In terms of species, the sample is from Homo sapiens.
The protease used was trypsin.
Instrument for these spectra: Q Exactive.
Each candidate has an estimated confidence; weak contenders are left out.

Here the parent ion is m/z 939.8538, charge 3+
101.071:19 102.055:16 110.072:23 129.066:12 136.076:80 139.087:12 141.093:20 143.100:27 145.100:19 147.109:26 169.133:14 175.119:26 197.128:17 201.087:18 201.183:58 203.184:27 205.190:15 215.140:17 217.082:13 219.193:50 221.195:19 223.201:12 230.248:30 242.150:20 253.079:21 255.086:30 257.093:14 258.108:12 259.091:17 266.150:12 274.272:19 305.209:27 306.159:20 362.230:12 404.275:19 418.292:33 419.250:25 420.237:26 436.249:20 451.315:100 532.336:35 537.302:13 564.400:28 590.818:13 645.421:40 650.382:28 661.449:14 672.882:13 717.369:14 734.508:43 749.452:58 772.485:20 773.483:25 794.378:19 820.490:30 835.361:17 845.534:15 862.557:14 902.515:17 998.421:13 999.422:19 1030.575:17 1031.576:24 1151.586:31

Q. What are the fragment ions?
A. 451.315 (y1 +K(itraq8)), 564.400 (y2 +L), 734.508 (y4 +GL), 862.557 (y5 +Q), 436.249 (b1 +(itraq8)-M), 537.302 (b2 +T), 650.382 (b3 +L), 749.452 (b4 +V), 820.490 (b5 +A), 1151.586 (b8 +SED), 845.534 (y5-NH3), 101.071 (imm(Q)), 102.055 (imm(E)), 136.076 (imm(Y)), 305.209 (intact tag)

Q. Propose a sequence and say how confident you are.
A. (itraq8)-MTLVASEDYGDTLAAIQGLLK(itraq8)
Reliability: near certain, 99%
Not ruled out: none

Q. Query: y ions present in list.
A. y1, y2, y4 and y5.

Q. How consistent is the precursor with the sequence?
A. Taking 939.8558 as the calculated m/z, the error equals -2.1 ppm.